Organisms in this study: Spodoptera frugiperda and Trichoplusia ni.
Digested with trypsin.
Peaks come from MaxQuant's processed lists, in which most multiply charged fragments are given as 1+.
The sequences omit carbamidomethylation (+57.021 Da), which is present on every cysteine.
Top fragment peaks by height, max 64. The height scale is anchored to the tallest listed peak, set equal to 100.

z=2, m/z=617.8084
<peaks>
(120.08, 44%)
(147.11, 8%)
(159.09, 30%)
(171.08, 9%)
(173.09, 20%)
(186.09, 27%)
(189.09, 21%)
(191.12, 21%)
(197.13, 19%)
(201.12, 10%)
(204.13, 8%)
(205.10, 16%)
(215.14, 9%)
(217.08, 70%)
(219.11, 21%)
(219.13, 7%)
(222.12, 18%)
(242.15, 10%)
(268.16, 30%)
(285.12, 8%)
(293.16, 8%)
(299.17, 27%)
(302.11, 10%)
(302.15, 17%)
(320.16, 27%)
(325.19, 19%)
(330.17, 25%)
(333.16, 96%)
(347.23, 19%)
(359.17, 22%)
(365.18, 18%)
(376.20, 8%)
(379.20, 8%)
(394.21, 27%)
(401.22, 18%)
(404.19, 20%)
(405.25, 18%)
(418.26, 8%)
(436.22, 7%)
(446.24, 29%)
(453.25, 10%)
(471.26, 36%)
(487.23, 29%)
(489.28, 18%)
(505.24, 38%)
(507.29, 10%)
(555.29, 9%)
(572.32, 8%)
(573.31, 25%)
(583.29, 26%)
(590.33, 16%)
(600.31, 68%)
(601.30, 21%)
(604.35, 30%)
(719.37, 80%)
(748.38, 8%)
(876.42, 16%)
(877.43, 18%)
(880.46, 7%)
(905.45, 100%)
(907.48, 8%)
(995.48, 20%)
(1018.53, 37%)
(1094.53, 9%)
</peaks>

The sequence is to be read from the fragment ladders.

For the precursor at m/z 617.8084 in charge state 2+, the neutral mass is 1233.602 Da.

y ladder (C-terminus first), start = water + proton (19.018):
y1 147.11: +128.09 = K
y3 347.23: +200.12 = a gap consistent with L/I + S, or T + V
y4 418.26: +71.03 = A
y5 604.35: +186.09 = W
y6 719.37: +115.02 = D
y7 905.45: +186.08 = W
y8 1018.53: +113.08 = L/I
From the end of the y ladder to the whole peptide (MH+): 216.08 = a gap consistent with D + T, or E + S

b ladder, starting at 1.007 for a proton, read from the N-terminus:
b2 217.08: +216.07 = a gap consistent with D + T, or E + S
b3 330.17: +113.09 = L/I

Partial sequence: [216.07]LWDWA[200.12]K. Read L as L or I.

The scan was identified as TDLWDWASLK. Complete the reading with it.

TD accounts for the 216.07 gap (calc. 216.075).
SL accounts for the 200.12 gap (calc. 200.116).
Calculated mass 1233.603 Da; observed 1233.602 Da.

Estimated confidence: high
Peak annotations: y1 +K 147.11 | y3 +SL 347.23 | y4 +A 418.26 | y5 +W 604.35 | y6 +D 719.37 | y7 +W 905.45 | y8 +L 1018.53 | b2 +TD 217.08 | b3 +L 330.17 | a2 189.09 | imm W 159.09